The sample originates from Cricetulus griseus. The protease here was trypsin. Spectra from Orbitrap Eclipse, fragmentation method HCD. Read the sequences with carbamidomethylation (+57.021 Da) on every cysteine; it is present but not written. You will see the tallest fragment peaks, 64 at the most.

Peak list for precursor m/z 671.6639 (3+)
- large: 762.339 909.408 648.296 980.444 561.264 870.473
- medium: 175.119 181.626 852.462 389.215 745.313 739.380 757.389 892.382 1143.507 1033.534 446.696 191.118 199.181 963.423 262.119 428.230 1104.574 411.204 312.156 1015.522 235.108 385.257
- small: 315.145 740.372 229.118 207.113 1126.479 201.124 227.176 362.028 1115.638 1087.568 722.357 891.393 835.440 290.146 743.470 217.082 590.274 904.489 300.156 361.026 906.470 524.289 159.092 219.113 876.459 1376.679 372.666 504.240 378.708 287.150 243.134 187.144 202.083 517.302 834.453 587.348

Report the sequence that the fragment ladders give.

Neutral precursor mass: 2011.970 Da, from m/z 671.6639 at charge 3+.

The y ladder begins at 19.018 (water plus a proton) and is read from the C-terminus:
y1 175.119: +156.101 = R
y2 290.146: +115.027 = D
y3 389.215: +99.069 = V
y4 504.240: +115.025 = D
y5 561.264: +57.024 = G
y6 648.296: +87.032 = S
y7 762.339: +114.043 = N
y8 909.408: +147.069 = F
y9 980.444: +71.036 = A
y10 1143.507: +163.063 = Y
Difference between MH+ and the last y ion: 869.47 = a stretch that the mass alone does not identify

The b ions, taken from the N-terminus, build up from a proton (1.007):
b2 315.145: +314.138 = maybe Q + W; order not shown
b3 428.230: +113.085 = L/I
b? 757.389: +329.159 = a stretch that the mass alone does not identify
b? 870.473: +113.084 = L/I
b? 1033.534: +163.061 = Y
b? 1104.574: +71.040 = A

Together the steps give (314.138 Da)L(329.159 Da)LYAFNSGDVDR, with each open stretch written as its mass. L stands for leucine or isoleucine, which have the same mass.

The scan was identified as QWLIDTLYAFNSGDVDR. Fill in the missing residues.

314.138 = QW (calculated 314.138)
329.159 = IDT (calculated 329.159)
The whole peptide comes to 2011.964 Da, against 2011.970 measured.

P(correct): 99%
Fragment annotation:
* 159.092 = imm(W)
* 175.119 = y1
* 191.118 = int AF-CO
* 199.181 = int LI-CO
* 201.124 = int ID-CO
* 202.083 = int NS
* 207.113 = int YA-CO
* 217.082 = int DT
* 219.113 = int AF
* 227.176 = int LI
* 229.118 = int ID
* 235.108 = int YA
* 262.119 = int FN
* 287.150 = a2
* 290.146 = y2
* 315.145 = b2
* 372.666 = y7-H2O(2+)
* 389.215 = y3
* 411.204 = b3-NH3
* 428.230 = b3
* 446.696 = y8-NH3(2+)
* 504.240 = y4
* 524.289 = b4-NH3
* 561.264 = y5
* 648.296 = y6
* 739.380 = b6-H2O
* 745.313 = y7-NH3
* 757.389 = b6
* 762.339 = y7
* 852.462 = b7-H2O
* 870.473 = b7
* 891.393 = y8-H2O
* 892.382 = y8-NH3
* 909.408 = y8
* 963.423 = y9-NH3
* 980.444 = y9
* 1015.522 = b8-H2O
* 1033.534 = b8
* 1104.574 = b9
* 1126.479 = y10-NH3
* 1143.507 = y10